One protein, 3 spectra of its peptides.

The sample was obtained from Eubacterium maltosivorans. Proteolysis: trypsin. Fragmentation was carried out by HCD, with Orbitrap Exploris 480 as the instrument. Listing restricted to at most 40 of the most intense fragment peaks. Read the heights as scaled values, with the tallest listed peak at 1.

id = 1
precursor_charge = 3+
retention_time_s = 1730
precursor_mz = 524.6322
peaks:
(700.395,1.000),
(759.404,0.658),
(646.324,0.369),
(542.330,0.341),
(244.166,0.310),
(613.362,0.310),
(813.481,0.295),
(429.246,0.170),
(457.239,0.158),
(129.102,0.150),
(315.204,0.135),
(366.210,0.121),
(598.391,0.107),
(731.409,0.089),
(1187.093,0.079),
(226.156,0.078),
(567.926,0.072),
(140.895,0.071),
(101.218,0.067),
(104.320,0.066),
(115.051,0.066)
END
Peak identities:
244.166 y2 +PK
315.204 y3 +A
429.246 y4 +N
542.330 y5 +I
613.362 y6 +A
700.395 y7 +S
813.481 y8 +L
646.324 b6
759.404 b7 +I
129.102 y1-H2O
226.156 y2-H2O
731.409 a7
Likeliest peptide: TKEMVGILSAINAPK (high)

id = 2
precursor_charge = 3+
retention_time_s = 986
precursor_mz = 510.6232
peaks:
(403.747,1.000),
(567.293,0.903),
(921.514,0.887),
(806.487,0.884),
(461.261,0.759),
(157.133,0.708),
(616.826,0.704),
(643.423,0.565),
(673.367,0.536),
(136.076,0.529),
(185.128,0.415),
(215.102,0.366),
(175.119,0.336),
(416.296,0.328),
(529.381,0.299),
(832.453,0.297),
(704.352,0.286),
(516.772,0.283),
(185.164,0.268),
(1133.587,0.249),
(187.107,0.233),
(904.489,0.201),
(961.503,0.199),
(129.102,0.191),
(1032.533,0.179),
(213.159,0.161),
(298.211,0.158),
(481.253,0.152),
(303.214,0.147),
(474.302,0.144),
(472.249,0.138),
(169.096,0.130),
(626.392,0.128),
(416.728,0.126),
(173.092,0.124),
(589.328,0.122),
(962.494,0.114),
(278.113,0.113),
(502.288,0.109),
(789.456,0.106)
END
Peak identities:
175.119 y1 +R
474.302 y4 +TVV
589.328 y5 +D
704.352 y6 +D
832.453 y7 +K
416.728 y7++
961.503 y8 +E
481.253 y8++
1032.533 y9 +A
516.772 y9++
1133.587 y10 +T
567.293 y10++
616.826 y11++ +V
673.367 y12++ +I
185.128 b2 +AL
298.211 b3 +I
472.249 y8-H2O++
157.133 a2
173.092 TA internal
185.164 IV-CO internal
213.159 IV internal
Likeliest peptide: ALIVTAEKDDTVVR (high)
Probably co-isolated: VDYNLLKR (2+, m/z 510.79): b2 215.102, y2 303.214, y3 416.296, y4 529.381, y5 643.423, y6 806.487, y7 921.514

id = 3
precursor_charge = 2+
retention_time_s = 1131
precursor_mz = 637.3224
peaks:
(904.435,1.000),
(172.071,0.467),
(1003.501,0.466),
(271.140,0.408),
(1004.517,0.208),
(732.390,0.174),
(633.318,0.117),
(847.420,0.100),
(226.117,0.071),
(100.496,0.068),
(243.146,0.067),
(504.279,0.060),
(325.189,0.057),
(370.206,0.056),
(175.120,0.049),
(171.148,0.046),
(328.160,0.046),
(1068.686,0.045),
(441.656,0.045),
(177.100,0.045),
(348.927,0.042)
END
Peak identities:
175.120 y1 +R
504.279 y4 +LSE
633.318 y5 +E
732.390 y6 +V
847.420 y7 +D
904.435 y8 +G
1003.501 y9 +V
172.071 b2 +GN
271.140 b3 +V
370.206 b4 +V
243.146 a3
Likeliest peptide: GNVVGDVELSER (high)

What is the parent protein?
Large ribosomal subunit protein uL4 (rplD, A0A4P9C855).

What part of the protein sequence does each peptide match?
GNVVGDVELSER (11-22), TKEMVGILSAINAPK (136-150), ALIVTAEKDDTVVR (151-164).

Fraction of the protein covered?
41 of 206 amino acid residues (20%).